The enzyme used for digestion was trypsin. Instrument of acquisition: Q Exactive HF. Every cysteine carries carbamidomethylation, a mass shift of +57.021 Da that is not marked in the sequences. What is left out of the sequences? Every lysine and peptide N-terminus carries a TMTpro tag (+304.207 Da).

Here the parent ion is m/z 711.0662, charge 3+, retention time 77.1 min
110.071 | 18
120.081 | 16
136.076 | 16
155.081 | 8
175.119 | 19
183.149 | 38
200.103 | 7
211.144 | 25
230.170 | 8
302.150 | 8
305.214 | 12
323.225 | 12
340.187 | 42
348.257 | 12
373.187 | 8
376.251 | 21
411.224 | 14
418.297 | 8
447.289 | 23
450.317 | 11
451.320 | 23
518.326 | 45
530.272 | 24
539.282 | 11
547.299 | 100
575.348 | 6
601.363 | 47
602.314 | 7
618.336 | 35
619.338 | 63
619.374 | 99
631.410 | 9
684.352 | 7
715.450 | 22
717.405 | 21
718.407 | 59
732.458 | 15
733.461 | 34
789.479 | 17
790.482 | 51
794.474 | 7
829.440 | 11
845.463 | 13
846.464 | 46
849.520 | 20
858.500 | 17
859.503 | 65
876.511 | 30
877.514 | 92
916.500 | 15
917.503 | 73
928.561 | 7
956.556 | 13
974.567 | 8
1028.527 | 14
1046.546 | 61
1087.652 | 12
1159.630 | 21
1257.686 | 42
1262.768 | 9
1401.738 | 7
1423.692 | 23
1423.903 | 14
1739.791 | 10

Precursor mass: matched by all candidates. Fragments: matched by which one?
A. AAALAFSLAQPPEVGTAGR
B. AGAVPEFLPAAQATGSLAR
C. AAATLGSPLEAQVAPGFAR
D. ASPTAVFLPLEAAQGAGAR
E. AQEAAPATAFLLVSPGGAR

(C)

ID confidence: very high, 99%
Marked peaks:
* 120.08 = imm(F)
* 175.12 = y1
* 302.15 = int. PGF
* 305.21 = intact tag
* 340.19 = int. PLE
* 348.26 = a1
* 373.19 = int. APGF
* 376.25 = b1
* 411.22 = int. PLEA
* 447.29 = b2
* 518.33 = b3
* 530.27 = y5-NH3
* 539.28 = int. PLEAQ
* 547.30 = y5
* 601.36 = b4-H2O
* 618.34 = y6
* 619.34 = y12-H2O 2+
* 619.37 = b4
* 717.41 = y7
* 732.46 = b5
* 789.48 = b6
* 845.46 = y8
* 858.50 = b7-H2O
* 876.51 = b7
* 916.50 = y9